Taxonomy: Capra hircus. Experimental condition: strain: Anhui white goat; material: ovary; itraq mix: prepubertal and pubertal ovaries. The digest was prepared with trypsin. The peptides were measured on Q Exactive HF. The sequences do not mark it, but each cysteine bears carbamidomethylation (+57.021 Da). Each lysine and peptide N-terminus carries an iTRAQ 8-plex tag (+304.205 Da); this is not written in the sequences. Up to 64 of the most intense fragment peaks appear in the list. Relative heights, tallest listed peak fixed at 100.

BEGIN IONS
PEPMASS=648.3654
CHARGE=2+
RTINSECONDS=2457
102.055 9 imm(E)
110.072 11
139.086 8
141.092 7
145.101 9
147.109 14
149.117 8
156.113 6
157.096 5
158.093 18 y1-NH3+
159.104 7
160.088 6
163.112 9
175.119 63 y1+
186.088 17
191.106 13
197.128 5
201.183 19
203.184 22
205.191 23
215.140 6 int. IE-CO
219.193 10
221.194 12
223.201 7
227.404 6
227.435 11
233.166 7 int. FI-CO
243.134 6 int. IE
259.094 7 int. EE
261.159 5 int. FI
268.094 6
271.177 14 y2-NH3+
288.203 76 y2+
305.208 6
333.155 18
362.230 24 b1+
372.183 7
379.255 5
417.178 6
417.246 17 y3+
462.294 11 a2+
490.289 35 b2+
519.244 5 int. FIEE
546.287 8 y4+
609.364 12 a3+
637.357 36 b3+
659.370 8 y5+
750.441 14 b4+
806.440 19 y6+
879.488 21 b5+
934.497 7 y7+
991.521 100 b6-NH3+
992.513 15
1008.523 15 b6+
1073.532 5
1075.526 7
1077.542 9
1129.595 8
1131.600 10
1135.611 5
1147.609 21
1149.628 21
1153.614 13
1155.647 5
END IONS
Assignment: GQFIEEIR (confidence 95%)
Monoisotopic mass: 1294.7188 Da; Share of listed intensity explained: 57%